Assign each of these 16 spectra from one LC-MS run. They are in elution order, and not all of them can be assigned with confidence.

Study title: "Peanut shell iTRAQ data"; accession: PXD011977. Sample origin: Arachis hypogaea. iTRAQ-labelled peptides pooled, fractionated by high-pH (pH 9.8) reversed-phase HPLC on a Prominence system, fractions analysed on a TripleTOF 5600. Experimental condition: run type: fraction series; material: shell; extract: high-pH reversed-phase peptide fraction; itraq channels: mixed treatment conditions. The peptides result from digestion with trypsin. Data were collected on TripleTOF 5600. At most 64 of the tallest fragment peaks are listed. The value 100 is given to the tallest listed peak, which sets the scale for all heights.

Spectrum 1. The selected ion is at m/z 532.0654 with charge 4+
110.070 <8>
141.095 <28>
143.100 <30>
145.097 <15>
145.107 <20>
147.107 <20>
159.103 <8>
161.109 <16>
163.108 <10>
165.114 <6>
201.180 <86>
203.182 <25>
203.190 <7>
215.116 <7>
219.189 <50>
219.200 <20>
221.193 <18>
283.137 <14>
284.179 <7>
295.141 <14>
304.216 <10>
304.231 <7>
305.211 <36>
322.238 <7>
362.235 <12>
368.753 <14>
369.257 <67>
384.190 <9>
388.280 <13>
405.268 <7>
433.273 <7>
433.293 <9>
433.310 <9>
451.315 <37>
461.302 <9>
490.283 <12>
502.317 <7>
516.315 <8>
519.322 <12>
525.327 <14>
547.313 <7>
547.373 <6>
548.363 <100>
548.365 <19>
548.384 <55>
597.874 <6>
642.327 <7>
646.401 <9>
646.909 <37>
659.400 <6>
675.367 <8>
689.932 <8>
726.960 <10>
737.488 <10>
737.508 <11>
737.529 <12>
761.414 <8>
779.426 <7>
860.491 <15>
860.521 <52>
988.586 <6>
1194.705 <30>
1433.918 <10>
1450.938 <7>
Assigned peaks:
cleaved tag	305.211
b1	362.235
a2	405.268
b2	433.273
y1	451.315
b3	490.283
b4	547.313
y2	548.365
b5	675.367
b7	1194.705
Putative peptide: (+304.21)-GAGGQSK(+304.21)PGQTPK(+304.21)
Probability correct: 90%
Chemical formula: C71[13C]21H157N26[15N]3O27; Matched intensity: 15%

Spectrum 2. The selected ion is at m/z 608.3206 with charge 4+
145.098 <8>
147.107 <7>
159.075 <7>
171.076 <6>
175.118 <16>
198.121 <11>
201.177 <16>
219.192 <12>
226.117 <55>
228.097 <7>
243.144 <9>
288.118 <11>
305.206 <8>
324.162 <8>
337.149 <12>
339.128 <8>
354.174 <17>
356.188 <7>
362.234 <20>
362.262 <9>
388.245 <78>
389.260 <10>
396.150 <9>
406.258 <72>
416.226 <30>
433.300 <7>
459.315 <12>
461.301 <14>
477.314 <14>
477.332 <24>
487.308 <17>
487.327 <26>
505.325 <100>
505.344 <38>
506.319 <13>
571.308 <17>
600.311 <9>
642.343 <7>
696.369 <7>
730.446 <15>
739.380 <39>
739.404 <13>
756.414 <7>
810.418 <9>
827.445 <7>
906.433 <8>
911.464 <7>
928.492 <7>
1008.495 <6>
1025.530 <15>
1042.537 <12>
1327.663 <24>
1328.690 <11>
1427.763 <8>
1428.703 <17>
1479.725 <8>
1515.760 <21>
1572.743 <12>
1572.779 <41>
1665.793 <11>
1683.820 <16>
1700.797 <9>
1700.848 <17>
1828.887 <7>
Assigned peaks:
int(TG)	159.075
y1	175.118
int(PQ)	226.117
int(TGE)	288.118
int(PQQ)	354.174
b1	406.258
y4	416.226
a2	477.332
b2-H2O	487.327
b2	505.325
y11 2+	571.308
y6-NH3	642.343
b4	730.446
y7-NH3	739.380
y7	756.414
y8-NH3	810.418
y8	827.445
y18-NH3 2+	906.433
y9-NH3	911.464
y9	928.492
y10-NH3	1025.530
y10	1042.537
y13	1327.663
y14	1428.703
y15	1515.760
y16	1572.779
y17-NH3	1683.820
y17	1700.848
y18	1828.887
Putative peptide: (+304.21)-TVPQQGSTGEVNTAPSRPSGR
Probability correct: 99%
Chemical formula: C93[13C]7H168N33[15N]O36; Matched intensity: 59%

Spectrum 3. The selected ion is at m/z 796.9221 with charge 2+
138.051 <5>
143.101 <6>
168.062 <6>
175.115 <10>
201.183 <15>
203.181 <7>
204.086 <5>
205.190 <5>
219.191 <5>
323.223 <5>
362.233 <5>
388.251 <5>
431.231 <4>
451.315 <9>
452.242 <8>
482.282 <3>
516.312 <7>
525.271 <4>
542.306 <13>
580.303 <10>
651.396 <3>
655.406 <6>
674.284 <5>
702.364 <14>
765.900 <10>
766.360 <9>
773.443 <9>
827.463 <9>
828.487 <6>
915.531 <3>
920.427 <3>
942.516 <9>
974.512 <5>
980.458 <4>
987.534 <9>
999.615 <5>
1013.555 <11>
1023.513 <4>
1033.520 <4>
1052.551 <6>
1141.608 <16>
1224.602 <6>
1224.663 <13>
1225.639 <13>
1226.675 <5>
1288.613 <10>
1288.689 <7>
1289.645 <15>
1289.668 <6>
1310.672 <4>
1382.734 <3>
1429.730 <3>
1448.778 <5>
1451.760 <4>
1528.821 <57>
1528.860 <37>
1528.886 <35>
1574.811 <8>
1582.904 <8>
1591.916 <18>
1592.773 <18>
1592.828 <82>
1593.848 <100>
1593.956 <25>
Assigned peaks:
b1	452.242
y5-NH3	525.271
y5	542.306
b2	580.303
b4	766.360
y8	827.463
b6-H2O	920.427
y9	942.516
b7-CH4SO	987.534
y10	1013.555
b7-H2O	1033.520
y11	1141.608
precursor	1592.828
Putative peptide: (+304.21)-M(+15.99)QADATLPAAQR
Probability correct: 90%
Chemical formula: C59[13C]7H113N20[15N]O22S; Matched intensity: 24%

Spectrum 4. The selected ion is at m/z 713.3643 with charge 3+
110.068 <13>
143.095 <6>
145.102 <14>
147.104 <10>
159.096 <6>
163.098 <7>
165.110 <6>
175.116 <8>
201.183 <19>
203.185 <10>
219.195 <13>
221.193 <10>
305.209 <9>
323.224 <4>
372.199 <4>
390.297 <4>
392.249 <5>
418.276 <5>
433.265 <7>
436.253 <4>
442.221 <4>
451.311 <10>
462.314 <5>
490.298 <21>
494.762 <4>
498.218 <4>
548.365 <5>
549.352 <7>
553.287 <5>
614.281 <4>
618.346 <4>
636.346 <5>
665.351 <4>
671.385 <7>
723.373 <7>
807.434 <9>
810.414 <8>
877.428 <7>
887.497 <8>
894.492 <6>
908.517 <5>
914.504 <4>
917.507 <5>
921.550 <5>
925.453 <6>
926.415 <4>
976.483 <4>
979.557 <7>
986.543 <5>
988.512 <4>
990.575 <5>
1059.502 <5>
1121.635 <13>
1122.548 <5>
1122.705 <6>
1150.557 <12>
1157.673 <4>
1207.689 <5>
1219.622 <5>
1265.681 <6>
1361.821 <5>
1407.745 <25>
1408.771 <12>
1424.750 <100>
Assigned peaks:
y1	175.116
b2	490.298
y6-H2O	618.346
y6	636.346
y7	723.373
y8	810.414
b6	887.497
y9	925.453
y11	1150.557
Putative peptide: (+304.21)-GQPVSNTPQDSSSGVAFR
Probability correct: 90%
Chemical formula: C83[13C]7H144N27[15N]O32; Matched intensity: 14%

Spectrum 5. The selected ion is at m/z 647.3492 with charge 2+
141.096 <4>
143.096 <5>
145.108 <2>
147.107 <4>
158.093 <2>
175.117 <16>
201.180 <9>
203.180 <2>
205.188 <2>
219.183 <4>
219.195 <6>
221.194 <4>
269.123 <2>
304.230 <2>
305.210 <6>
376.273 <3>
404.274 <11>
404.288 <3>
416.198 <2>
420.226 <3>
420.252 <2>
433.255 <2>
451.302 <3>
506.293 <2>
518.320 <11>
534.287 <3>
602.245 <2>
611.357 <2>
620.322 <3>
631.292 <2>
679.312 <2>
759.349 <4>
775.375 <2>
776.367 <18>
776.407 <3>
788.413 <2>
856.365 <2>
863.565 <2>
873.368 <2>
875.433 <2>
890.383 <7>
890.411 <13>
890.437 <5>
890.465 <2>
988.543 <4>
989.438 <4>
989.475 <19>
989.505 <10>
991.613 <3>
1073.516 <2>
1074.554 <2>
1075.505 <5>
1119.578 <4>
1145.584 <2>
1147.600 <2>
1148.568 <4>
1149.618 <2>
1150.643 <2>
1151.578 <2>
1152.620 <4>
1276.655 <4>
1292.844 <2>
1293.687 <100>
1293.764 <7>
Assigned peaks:
y1-NH3	158.093
y1	175.117
int(NPG)	269.123
cleaved tag	305.210
b1	404.274
b2	518.320
y6	679.312
y7-NH3	759.349
y7	776.367
y8-NH3	873.368
y8	890.411
b8	1119.578
Putative peptide: (+304.21)-VNPGNFADR
Probability correct: 99%
Chemical formula: C49[13C]7H88N17[15N]O17; Matched intensity: 24%

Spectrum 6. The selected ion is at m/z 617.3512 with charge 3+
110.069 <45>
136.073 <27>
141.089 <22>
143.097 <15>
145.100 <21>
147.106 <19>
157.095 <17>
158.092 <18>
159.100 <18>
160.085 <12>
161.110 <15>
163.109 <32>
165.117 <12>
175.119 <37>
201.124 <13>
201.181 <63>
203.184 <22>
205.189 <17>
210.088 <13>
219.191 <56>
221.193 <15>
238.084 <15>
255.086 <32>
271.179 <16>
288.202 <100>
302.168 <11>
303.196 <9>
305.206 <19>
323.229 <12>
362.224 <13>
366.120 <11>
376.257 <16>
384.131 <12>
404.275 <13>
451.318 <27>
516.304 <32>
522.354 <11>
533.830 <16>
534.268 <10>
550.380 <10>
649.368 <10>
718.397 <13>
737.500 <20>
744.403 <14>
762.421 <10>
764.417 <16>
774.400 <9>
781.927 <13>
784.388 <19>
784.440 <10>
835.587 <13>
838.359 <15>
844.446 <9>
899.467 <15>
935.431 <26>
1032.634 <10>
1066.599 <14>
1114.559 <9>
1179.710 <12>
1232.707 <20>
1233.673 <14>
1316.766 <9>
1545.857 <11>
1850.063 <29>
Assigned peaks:
immonium H	110.069
y1-NH3	158.092
y1	175.119
y2-NH3	271.179
y2	288.202
int(HMD)	384.131
b4 2+	533.830
y4	534.268
b1	737.500
b8 2+	781.927
b5	1179.710
b6	1316.766
Putative peptide: (+304.21)-K(+304.21)VDDLHMDLR
Probability correct: 99%
Chemical formula: C66[13C]14H136N22[15N]2O23S; Matched intensity: 25%

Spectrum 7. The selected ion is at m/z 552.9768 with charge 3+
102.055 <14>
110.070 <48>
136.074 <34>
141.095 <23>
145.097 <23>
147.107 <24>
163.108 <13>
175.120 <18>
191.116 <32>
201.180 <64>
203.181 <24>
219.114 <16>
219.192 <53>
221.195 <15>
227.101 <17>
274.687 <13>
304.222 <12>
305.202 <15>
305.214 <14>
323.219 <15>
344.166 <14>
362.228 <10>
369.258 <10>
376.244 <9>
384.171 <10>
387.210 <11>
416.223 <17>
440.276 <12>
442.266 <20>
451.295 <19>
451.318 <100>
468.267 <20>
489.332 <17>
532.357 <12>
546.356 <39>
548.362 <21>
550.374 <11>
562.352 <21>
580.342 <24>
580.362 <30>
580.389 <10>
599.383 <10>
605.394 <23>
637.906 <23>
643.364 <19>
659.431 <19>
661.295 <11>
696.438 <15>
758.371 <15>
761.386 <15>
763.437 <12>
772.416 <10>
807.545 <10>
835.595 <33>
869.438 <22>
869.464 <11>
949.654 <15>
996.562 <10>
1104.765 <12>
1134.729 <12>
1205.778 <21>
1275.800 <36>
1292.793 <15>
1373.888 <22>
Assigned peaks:
immonium E	102.055
y1	175.120
cleaved tag	305.214
y4	416.223
b2	489.332
b3	546.356
y6	643.364
b4	659.431
y8	869.438
b7-H2O	996.562
Putative peptide: (+304.21)-LAGLEPEVQPSGR
Probability correct: 90%
Chemical formula: C65[13C]7H121N20[15N]O23; Matched intensity: 14%

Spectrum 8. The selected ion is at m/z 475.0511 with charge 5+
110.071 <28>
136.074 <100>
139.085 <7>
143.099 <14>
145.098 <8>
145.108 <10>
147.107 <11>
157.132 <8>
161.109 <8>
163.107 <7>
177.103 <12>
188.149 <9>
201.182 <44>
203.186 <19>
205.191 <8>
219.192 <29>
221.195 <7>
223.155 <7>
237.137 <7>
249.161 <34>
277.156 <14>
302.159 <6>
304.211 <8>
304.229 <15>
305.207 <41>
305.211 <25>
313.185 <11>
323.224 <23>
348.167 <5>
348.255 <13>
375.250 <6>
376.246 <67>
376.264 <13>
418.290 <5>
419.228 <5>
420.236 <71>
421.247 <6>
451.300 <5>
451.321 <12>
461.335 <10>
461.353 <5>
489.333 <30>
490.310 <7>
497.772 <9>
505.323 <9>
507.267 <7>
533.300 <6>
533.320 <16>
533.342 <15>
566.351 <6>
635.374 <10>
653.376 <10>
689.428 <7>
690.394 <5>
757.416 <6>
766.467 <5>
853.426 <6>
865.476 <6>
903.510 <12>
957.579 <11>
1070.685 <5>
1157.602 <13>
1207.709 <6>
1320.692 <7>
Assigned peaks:
immonium Y	136.074
y2 2+	304.211
cleaved tag	305.211
b1	420.236
y5 2+	497.772
a2	505.323
b2	533.320
y6	1157.602
Putative peptide: (+304.21)-DIVGFNTYYEEEK(+304.21)R
Probability correct: 90%
Chemical formula: C93[13C]14H163N25[15N]2O33; Matched intensity: 26%

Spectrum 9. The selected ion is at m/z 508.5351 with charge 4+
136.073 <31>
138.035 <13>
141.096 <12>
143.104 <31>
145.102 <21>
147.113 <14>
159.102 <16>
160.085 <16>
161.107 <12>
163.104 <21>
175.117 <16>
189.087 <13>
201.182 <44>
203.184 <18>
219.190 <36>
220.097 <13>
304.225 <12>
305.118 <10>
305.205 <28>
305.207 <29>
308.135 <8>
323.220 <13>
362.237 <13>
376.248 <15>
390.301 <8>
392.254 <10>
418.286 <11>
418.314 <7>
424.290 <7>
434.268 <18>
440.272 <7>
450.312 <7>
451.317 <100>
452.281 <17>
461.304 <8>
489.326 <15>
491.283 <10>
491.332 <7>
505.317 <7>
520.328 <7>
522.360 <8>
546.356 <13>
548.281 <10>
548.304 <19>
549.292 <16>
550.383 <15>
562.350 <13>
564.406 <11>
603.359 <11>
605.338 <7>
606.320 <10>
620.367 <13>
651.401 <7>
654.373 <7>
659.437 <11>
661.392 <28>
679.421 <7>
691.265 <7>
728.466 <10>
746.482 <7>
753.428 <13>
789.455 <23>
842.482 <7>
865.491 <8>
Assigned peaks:
b1	434.268
y1	451.317
b2	548.304
y2	550.383
b3	661.392
b4	789.455
Putative peptide: (+304.21)-ENLQFSTEDLVK(+304.21)
Probability correct: 90%
Chemical formula: C76[13C]14H147N21[15N]2O29; Matched intensity: 21%

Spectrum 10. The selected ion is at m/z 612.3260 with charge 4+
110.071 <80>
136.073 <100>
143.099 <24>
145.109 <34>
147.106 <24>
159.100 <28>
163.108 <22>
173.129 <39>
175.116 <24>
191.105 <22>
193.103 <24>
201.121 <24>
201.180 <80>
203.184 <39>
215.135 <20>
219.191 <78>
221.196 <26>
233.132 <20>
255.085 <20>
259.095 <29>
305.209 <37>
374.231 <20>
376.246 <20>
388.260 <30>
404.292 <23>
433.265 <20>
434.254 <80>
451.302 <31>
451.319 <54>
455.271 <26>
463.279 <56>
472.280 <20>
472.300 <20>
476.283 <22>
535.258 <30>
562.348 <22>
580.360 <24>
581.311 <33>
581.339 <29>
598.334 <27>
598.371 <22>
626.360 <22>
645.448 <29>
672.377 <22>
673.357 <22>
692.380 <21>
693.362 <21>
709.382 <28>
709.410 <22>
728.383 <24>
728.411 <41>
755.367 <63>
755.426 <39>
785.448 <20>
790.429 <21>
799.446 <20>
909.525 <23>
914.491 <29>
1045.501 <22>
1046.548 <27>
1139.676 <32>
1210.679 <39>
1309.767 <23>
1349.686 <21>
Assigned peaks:
immonium H	110.071
immonium Y	136.073
y1	175.116
cleaved tag	305.209
b2	463.279
y4	472.280
y6	672.377
y7	785.448
y8	914.491
Putative peptide: (+304.21)-TGYEIVEPAHMELAEPSIR
Probability correct: 60%

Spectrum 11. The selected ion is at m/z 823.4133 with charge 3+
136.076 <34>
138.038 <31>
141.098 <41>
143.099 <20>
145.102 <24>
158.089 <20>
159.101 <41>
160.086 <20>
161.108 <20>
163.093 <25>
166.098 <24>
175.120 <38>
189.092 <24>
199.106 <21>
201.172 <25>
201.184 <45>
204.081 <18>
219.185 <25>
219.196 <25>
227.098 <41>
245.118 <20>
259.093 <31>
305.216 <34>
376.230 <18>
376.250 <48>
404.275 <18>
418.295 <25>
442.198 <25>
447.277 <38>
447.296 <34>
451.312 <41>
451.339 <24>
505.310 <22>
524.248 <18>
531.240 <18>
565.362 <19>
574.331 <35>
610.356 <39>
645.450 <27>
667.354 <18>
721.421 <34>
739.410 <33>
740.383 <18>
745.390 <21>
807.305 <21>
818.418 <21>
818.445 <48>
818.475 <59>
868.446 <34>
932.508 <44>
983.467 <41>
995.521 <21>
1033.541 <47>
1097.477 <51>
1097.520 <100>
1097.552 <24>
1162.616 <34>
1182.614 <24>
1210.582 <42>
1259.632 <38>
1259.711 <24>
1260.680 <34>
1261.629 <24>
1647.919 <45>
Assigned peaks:
immonium Y	136.076
y1	175.120
cleaved tag	305.216
b1	376.250
int(PETN)	442.198
y6	574.331
b3	610.356
y8	818.445
b5	868.446
y9	932.508
y10	1033.541
y12	1259.632
Putative peptide: (+304.21)-AAYEENGGLPETNPFASGAIR
Probability correct: 90%
Chemical formula: C101[13C]7H166N29[15N]O36; Matched intensity: 23%

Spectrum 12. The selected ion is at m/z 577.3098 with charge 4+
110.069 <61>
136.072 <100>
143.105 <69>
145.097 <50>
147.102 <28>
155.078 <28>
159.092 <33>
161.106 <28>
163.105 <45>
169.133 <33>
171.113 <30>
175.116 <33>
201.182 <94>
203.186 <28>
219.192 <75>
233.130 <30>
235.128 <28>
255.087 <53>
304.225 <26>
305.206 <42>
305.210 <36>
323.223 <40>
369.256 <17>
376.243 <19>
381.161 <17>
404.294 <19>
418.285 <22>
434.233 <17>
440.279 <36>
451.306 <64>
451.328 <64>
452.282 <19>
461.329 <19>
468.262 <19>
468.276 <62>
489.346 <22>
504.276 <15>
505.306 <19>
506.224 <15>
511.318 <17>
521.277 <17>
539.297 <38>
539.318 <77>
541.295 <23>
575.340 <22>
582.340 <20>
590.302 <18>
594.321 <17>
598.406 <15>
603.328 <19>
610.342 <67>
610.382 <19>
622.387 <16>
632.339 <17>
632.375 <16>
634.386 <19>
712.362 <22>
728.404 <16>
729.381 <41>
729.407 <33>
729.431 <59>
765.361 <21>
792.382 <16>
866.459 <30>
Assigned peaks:
immonium H	110.069
y1	175.116
cleaved tag	305.210
a1	440.279
b1	468.276
a2	511.318
b2	539.318
y5	575.340
b3	610.342
y7	729.407
y8	866.459
Putative peptide: (+304.21)-YAALGAPTLYDHPGPVFGR
Probability correct: 90%
Chemical formula: C101[13C]7H160N27[15N]O28; Matched intensity: 22%

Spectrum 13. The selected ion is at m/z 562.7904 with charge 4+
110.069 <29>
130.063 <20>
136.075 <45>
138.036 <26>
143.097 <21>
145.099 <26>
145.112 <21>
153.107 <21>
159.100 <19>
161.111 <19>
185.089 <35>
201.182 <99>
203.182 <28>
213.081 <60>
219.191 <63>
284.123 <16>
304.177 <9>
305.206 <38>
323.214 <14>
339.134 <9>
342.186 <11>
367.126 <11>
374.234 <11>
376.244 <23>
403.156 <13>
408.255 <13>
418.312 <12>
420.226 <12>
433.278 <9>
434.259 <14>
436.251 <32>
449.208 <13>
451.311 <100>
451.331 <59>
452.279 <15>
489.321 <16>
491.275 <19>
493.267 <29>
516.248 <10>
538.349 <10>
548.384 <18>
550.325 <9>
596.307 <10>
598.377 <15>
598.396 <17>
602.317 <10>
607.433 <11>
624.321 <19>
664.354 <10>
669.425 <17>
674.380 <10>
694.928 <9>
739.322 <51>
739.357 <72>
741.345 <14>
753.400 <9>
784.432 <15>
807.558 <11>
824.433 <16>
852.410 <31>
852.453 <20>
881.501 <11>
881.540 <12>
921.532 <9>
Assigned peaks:
a1	408.255
b1	436.251
y1	451.311
b2	493.267
y2	598.396
b3	624.321
y3	669.425
a5	824.433
b5	852.410
y5	881.501
Putative peptide: (+304.21)-MGMDIIETGDPDAFK(+304.21)
Probability correct: 99%
Chemical formula: C84[13C]14H158N22[15N]2O31S2; Matched intensity: 19%

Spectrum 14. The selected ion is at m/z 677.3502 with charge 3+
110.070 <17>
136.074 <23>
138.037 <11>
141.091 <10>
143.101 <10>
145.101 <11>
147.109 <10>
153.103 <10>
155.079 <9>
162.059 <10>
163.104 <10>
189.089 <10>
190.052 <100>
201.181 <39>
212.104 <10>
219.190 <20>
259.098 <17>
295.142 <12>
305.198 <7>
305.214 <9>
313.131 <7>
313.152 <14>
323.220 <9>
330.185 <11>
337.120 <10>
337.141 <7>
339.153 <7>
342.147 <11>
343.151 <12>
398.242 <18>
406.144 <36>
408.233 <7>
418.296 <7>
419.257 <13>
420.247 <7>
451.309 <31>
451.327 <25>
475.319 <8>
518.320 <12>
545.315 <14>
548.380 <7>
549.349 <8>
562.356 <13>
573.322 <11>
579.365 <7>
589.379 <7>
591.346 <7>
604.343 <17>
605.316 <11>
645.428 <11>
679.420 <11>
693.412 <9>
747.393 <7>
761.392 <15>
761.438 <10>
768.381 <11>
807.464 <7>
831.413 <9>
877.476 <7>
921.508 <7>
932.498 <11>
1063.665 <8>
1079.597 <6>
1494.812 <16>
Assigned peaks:
a1	162.059
b1	190.052
cleaved tag	305.214
b2	337.120
b3-H2O	406.144
y1	451.327
y2-NH3	562.356
y2	579.365
y3	693.412
y11 2+	747.393
y4	807.464
y5	921.508
Putative peptide: (+42.01)-M(+15.99)FSIPGTGIFNNNQK(+304.21)
Probability correct: 99%
Chemical formula: C83[13C]7H140N23[15N]O27S; Matched intensity: 28%

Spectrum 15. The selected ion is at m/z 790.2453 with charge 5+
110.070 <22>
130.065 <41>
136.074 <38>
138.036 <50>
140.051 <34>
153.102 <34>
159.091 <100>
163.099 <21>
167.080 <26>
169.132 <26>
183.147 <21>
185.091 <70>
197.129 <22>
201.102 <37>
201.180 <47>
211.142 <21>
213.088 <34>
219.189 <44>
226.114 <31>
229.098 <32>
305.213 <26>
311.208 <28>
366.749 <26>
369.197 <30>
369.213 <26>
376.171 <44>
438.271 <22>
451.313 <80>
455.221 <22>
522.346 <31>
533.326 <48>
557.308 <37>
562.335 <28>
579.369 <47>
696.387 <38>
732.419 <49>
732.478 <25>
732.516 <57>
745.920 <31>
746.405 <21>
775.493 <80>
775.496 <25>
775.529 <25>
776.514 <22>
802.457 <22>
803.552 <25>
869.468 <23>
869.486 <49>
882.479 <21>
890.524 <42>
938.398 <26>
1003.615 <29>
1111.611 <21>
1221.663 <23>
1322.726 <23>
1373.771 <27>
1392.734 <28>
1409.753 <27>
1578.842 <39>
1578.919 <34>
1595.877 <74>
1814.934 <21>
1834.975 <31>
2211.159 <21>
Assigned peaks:
immonium H	110.070
immonium W	159.091
cleaved tag	305.213
int(PGALV)	438.271
y1	451.313
b2	533.326
y2	579.369
b11-H2O 2+	696.387
b4	732.419
b12-H2O 2+	745.920
b12-NH3 2+	746.405
y4	775.496
b5	869.486
b14-H2O 2+	882.479
y5	890.524
y6	1003.615
b10	1322.726
b11-NH3	1392.734
b11	1409.753
b13-NH3	1578.842
b13	1595.877
b15-H2O	1834.975
Putative peptide: (+304.21)-IDQAHPVGVTSVSWAPSTAPGALVGAGLLDPVQK(+304.21)
Probability correct: 90%
Chemical formula: C164[13C]14H288N46[15N]2O52; Matched intensity: 39%

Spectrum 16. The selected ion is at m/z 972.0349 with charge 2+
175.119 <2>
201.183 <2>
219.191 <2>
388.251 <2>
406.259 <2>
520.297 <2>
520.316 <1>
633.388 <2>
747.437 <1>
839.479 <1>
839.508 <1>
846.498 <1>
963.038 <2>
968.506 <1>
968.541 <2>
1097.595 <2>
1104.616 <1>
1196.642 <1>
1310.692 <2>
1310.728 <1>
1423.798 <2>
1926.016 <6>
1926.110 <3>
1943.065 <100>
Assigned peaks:
y1	175.119
b1	406.259
b2	520.297
b3	633.388
b4	747.437
y7	839.479
b5	846.498
precursor-H2O 2+	963.038
y8	968.506
y10	1196.642
y11	1310.692
precursor	1943.065
Putative peptide: (+304.21)-TNLNVEEVFFSIAR
Probability correct: 90%
Chemical formula: C81[13C]7H139N22[15N]O26; Matched intensity: 83%